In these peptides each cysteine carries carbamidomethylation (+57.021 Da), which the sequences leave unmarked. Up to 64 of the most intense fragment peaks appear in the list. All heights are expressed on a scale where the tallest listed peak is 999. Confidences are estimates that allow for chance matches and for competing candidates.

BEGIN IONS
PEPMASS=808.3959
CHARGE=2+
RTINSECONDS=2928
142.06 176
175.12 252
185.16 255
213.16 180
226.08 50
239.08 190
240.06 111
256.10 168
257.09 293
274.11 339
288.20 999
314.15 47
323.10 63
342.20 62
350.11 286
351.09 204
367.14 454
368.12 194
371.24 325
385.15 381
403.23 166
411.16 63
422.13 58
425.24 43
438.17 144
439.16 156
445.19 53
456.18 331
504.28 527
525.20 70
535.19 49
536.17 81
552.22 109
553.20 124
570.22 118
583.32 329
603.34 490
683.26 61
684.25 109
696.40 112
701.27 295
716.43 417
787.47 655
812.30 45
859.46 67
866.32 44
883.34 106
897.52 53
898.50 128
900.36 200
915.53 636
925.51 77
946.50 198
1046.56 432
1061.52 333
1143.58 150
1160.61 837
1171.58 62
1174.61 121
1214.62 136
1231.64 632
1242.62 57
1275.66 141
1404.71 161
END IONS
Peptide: none found

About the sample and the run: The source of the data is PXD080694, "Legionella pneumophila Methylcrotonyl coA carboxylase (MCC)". Species listed for the study: Legionella pneumophila subsp. pneumophila and Legionella pneumophila subsp. pneumophila str. Philadelphia 1. Endogenous methylcrotonyl-CoA carboxylase from Legionella pneumophila was purified by affinity chromatography and resolved by SDS-PAGE. Excised gel bands were analysed by mass spectrometry to confirm the protein components identified in the cryo-EM structure. The sample: strain: Philadelphia 1 (ATCC 33152); extract: StrepXT affinity purification, SDS-PAGE gel band. Enzyme: trypsin. Acquired on Orbitrap Exploris 240.